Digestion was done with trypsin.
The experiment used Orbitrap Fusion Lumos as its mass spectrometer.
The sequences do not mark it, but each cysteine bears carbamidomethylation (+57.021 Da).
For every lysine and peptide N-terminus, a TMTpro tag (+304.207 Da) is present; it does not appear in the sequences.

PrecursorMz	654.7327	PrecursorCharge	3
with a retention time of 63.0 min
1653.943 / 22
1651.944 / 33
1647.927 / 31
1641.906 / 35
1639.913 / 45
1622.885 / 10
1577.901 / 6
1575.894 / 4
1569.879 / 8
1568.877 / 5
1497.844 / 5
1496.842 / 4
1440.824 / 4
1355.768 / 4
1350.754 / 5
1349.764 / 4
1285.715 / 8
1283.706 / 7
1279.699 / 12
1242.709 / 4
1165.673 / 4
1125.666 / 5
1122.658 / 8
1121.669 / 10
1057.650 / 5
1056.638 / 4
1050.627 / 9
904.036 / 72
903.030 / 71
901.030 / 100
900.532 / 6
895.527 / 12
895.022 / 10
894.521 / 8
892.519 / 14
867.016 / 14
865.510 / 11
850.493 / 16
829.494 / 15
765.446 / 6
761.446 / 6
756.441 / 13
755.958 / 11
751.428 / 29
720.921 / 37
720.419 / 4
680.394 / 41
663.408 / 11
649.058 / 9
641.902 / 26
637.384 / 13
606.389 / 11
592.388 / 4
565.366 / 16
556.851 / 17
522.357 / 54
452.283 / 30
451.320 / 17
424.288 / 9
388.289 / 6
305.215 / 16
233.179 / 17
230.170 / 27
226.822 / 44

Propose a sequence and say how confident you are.
FIDKVNDAK
Chance of being right: 99%

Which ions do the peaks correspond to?
- 451.320: y1
- 522.357: y2
- 637.384: y3
- 751.428: y4
- 850.493: y5
- 641.902: y6^2+
- 755.958: y8^2+
- 452.283: b1
- 565.366: b2
- 680.394: b3
- 556.851: b4^2+
- 606.389: b5^2+
- 663.408: b6^2+
- 1440.824: b7
- 720.921: b7^2+
- 756.441: b8^2+
- 424.288: a1
- 649.058: parent-NH3^3+
- 761.446: int DKVN
- 305.215: cleaved tag

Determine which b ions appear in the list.
b1, b2, b3, b4, b5, b6, b7 and b8.